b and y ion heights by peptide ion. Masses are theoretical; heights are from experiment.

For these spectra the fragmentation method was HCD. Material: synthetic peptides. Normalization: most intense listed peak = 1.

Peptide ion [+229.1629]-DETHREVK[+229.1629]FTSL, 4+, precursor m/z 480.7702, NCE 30
110.071  0.062 (imm. H); 132.102  0.309 (y1); 219.134  0.330 (y2); 320.182  0.021 (y3); 333.168  0.021 (b6+++); 345.197  0.062 (b1);
366.191  0.021 (b7+++); 434.727  0.010 (b5++); 474.240  0.103 (b2); 482.947  0.021 (y10+++); 485.277  0.587 (b8+++); 499.249  0.031 (b6++);
525.961  0.010 (y11+++); 534.300  0.670 (b9+++); 567.982  0.928 (b10+++); 596.993  1.000 (b11+++); 604.864  0.021 (y8++); 673.393  0.021 (y9++)

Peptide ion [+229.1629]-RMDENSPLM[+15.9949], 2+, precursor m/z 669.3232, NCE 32
166.053  0.770 (y1); 279.137  0.150 (y2); 376.190  0.640 (y3); 381.194  0.160 (b4++); 386.271  0.060 (b1); 438.216  0.210 (b5++);
463.222  0.160 (y4); 481.732  0.650 (b6++); 530.258  0.800 (b7++); 586.800  1.000 (b8++); 632.339  0.460 (b3); 761.381  0.150 (b4);
875.424  0.320 (b5); 962.456  0.820 (b6); 1172.593  0.360 (b8)

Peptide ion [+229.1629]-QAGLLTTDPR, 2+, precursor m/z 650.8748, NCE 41
175.119  0.340 (y1); 272.172  1.000 (y2); 358.229  0.160 (b1); 429.266  0.070 (b2); 486.287  0.150 (b3); 599.371  0.140 (b4);
712.456  0.060 (b5); 813.503  0.020 (b6); 1029.578  0.050 (b8)

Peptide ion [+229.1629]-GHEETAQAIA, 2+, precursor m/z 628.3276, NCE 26
203.139  0.020 (y2); 392.195  0.020 (b5++); 427.714  0.040 (b6++); 491.743  0.470 (b7++); 527.262  1.000 (b8++); 583.804  0.090 (b9++);
682.336  0.010 (b4); 783.383  0.010 (b5); 854.421  0.040 (b6); 982.479  0.020 (b7); 1053.516  0.040 (b8)

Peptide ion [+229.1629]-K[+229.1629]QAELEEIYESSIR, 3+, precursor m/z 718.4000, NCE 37
175.119  0.340 (y1); 288.203  0.030 (y2); 294.218  0.100 (b1++); 358.247  0.190 (b2++); 375.235  0.030 (y3); 393.766  0.180 (b3++);
458.287  0.730 (b4++); 462.267  0.320 (y4); 514.829  0.210 (b5++); 579.350  0.490 (b6++); 587.428  0.050 (b1); 591.310  0.120 (y5);
643.871  1.000 (b7++); 700.414  0.460 (b8++); 715.487  0.020 (b2); 754.373  0.280 (y6); 781.945  0.130 (b9++); 846.466  0.140 (b10++);
867.457  0.200 (y7); 889.982  0.020 (b11++); 915.566  0.080 (b4); 990.041  0.120 (b13++); 996.500  0.180 (y8); 1125.542  0.190 (y9);
1157.693  0.030 (b6); 1238.626  0.170 (y10); 1286.736  0.070 (b7); 1367.669  0.090 (y11); 1399.820  0.030 (b8); 1438.706  0.070 (y12);
1566.765  0.070 (y13)

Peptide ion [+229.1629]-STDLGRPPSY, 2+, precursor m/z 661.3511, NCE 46
182.081  0.040 (y1); 269.113  0.140 (y2); 317.202  0.120 (b1); 366.166  0.410 (y3); 418.250  0.100 (b2); 430.245  0.040 (b6++);
463.219  0.690 (y4); 533.277  1.000 (b3); 619.320  0.020 (y5); 646.361  0.190 (b4); 676.341  0.050 (y6); 703.382  0.160 (b5);
789.425  0.290 (y7); 904.452  0.030 (y8); 1005.500  0.020 (y9)

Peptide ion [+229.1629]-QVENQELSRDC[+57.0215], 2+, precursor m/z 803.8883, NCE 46
179.048  0.160 (y1); 294.075  0.230 (y2); 358.229  1.000 (b1); 450.177  0.070 (y3); 454.201  0.040 (y7++); 457.297  0.460 (b2);
537.209  0.110 (y4); 586.340  0.450 (b3); 650.293  0.150 (y5); 700.383  0.340 (b4); 779.335  0.040 (y6); 828.441  0.190 (b5);
907.394  0.040 (y7); 957.484  0.150 (b6); 1021.437  0.090 (y8); 1070.568  0.010 (b7); 1150.479  0.030 (y9); 1157.600  0.020 (b8);
1249.548  0.040 (y10)

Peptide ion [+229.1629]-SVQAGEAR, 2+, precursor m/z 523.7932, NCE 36
175.119  0.750 (y1); 246.156  1.000 (y2); 317.202  0.150 (b1); 416.271  0.080 (b2); 544.329  0.260 (b3); 615.366  0.090 (b4);
631.316  0.050 (y6); 672.388  0.190 (b5); 730.384  0.090 (y7); 801.430  0.600 (b6); 872.468  0.090 (b7)

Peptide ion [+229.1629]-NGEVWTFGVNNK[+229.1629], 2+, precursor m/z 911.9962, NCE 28
344.213  0.230 (b1); 376.276  0.450 (y1); 490.319  0.260 (y2); 530.277  1.000 (b3); 604.362  0.630 (y3); 629.346  0.950 (b4);
703.430  0.140 (y4); 760.451  0.800 (y5); 815.425  0.530 (b5); 907.520  0.550 (y6); 916.473  0.480 (b6); 1008.568  0.640 (y7);
1063.541  0.310 (b7); 1120.562  0.210 (b8); 1194.647  0.780 (y8); 1219.631  0.330 (b9); 1293.715  0.490 (y9); 1447.717  0.140 (b11);
1479.779  0.190 (y11)

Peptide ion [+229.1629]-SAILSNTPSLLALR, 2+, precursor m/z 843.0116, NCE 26
175.119  0.510 (y1); 288.203  0.070 (y2); 317.202  0.250 (b1); 359.240  0.080 (y3); 388.239  0.410 (b2); 472.324  0.070 (y4);
501.323  1.000 (b3); 614.407  0.790 (b4); 701.440  0.270 (b5); 769.493  0.430 (y7); 815.482  0.350 (b6); 870.541  0.210 (y8);
916.530  0.500 (b7); 984.584  0.320 (y9); 1071.616  0.820 (y10); 1100.615  0.060 (b9); 1184.700  0.750 (y11); 1213.699  0.170 (b10);
1297.784  0.270 (y12); 1326.783  0.130 (b11); 1368.821  0.260 (y13); 1397.820  0.120 (b12); 1510.904  0.210 (b13)

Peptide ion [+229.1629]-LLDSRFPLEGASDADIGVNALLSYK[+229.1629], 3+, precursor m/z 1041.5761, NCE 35
343.254  0.150 (b1); 376.276  0.350 (y1); 407.753  0.060 (b5++); 456.338  0.080 (b2); 481.287  0.020 (b6++); 529.813  0.010 (b7++);
539.339  0.320 (y2); 571.365  0.610 (b3); 586.355  0.020 (b8++); 626.371  0.760 (y3); 650.877  0.160 (b9++); 658.397  0.020 (b4);
679.388  0.030 (b10++); 714.906  0.050 (b11++); 739.455  0.590 (y4); 758.422  0.040 (b12++); 814.498  0.040 (b5); 815.936  0.510 (b13++);
851.454  0.070 (b14++); 852.539  0.270 (y5); 908.968  1.000 (b15++); 923.576  0.190 (y6); 961.567  0.040 (b6); 965.510  0.150 (b16++);
994.020  0.390 (b17++); 1037.619  0.320 (y7); 1043.555  0.130 (b18++); 1100.576  0.240 (b19++); 1136.095  0.200 (b20++); 1171.704  0.020 (b8);
1192.637  0.100 (b21++); 1193.709  0.290 (y9); 1249.179  0.030 (b22++); 1276.682  0.130 (y22++); 1292.695  0.010 (b23++); 1300.746  0.050 (b9);
1306.793  0.130 (y10); 1334.195  0.010 (y23++); 1357.768  0.010 (b10); 1390.737  0.020 (y24++); 1421.820  0.030 (y11); 1428.805  0.020 (b11);
1492.857  0.070 (y12); 1630.864  0.050 (b13); 1816.928  0.050 (b15)